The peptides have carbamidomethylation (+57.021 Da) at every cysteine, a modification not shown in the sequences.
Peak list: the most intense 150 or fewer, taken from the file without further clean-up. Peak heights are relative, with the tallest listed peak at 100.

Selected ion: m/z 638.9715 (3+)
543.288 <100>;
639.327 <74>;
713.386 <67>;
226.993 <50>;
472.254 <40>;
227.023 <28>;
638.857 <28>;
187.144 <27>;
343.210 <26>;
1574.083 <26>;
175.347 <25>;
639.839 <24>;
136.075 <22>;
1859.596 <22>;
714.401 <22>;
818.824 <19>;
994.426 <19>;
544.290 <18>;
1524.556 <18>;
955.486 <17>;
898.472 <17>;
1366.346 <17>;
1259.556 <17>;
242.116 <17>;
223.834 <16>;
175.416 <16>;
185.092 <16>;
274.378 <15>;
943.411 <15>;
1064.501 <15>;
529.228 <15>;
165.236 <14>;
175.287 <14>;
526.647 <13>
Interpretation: MGTTAGPSGEAGGGAGLAEAPR (90%)
Mods: none | Molecular formula: C77H127N25O30S | Precursor error: +1.3 ppm | Explained intensity: 34% | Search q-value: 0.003 | Neutral mass: 1913.893 Da | Termini: one end was not made by the enzyme
Interpreted peaks:
343.210 y3 +APR
472.254 y4 +E
543.288 y5 +A
713.386 y7 +GL
898.472 y10 +GGA
955.486 y11 +G
1259.556 b16
544.290 y5 iso1

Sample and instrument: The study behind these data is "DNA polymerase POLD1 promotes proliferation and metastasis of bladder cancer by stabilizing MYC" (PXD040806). Source organism: Homo sapiens. Sample conditions: strain: HEK 293T; material: cells; extract: anti-Flag immunoprecipitate. Enzyme: trypsin. The measurements used Orbitrap Exploris 480 as the mass spectrometer and HCD for fragmentation.